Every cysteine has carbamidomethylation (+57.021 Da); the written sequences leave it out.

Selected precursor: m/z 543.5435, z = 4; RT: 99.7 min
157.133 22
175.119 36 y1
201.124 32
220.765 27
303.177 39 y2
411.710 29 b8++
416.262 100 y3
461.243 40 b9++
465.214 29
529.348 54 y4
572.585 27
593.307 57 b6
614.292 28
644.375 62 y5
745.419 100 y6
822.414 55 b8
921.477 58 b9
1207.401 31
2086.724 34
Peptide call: HGIVGETQVIASSFTDLIQR (prob. 90%)
PTMs: none
Elemental formula: C95H155N27O31
Monoisotopic mass: 2170.1382 Da
Bond coverage: 9 of 19
Protein: Immunity protein YokJ (yokJ, O31997)
Order not fixed by the main ion series: H1-E6, T7-Q8, I10-F14

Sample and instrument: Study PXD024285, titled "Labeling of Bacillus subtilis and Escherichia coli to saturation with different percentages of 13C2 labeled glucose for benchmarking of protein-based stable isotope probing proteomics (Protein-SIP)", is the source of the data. Organisms in this study: Escherichia coli and Bacillus subtilis subsp. subtilis 6051-HGW. Experimental condition: strain: ATCC 6051; material: cells; medium: Bacillus minimal medium with glucose; treatment: glucose-2-13C labeling; dose: 0% 13C2 glucose (natural abundance). Proteolysis: trypsin. Which instrument and fragmentation? Q Exactive Plus and HCD.